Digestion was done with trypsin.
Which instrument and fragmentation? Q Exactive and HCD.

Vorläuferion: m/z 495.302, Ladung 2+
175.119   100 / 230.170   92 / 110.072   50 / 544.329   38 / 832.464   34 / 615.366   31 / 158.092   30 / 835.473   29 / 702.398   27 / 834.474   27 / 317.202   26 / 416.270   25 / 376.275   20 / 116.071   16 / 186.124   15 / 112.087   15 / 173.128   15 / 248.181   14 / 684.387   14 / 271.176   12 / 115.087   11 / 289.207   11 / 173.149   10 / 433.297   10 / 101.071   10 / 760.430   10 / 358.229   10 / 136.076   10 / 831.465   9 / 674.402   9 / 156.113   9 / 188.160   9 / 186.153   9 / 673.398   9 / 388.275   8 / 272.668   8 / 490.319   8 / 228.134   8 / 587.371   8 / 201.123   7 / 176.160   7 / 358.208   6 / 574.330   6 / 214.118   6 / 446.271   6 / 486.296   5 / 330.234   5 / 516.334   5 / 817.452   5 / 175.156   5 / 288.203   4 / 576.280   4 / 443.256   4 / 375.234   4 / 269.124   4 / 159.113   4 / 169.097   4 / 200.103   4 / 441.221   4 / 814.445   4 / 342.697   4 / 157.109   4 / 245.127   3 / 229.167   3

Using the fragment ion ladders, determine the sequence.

The precursor at m/z 495.302 with charge 2+ has a neutral mass of 988.589 Da.

y series | from C-terminus | start H2O + H+ (19.018):
y1 175.119: +156.101 = R
y2 288.203: +113.084 = L/I
y3 375.234: +87.031 = S
y4 446.271: +71.037 = A
y5 574.330: +128.059 = Q
y6 673.398: +99.068 = V
Intact peptide (MH+) less the final y ion: 316.20 = S with the terminal +229.16

In the b series, reading runs from the N-terminus and begins at a proton (1.007):
b1 317.202: +316.195 = S with the terminal +229.16
b2 416.270: +99.068 = V
b3 544.329: +128.059 = Q
b4 615.366: +71.037 = A
b5 702.398: +87.032 = S
The last b ion falls 269.19 short of MH+ minus water, which corresponds to tentatively L/I + R, order unknown

The matching peptide is [TMT6plex]-SVQASLR; 988.587 Da is its calculated mass. The mass differences alone cannot distinguish L from I.

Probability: 0.99
What each peak is:
- immonium Q, 101.071
- immonium R-NH3, 112.087
- y1-H2O, 157.109
- y1-NH3, 158.092
- y1, 175.119
- intact tag, 230.170
- y2-NH3, 271.176
- y2, 288.203
- a1, 289.207
- b1, 317.202
- y3-NH3, 358.208
- y3, 375.234
- a2, 388.275
- b2, 416.270
- y4, 446.271
- parent-H2O++, 486.296
- a3, 516.334
- b3, 544.329
- y5, 574.330
- a4, 587.371
- b4, 615.366
- y6, 673.398
- a5, 674.402
- b5-H2O, 684.387
- b5, 702.398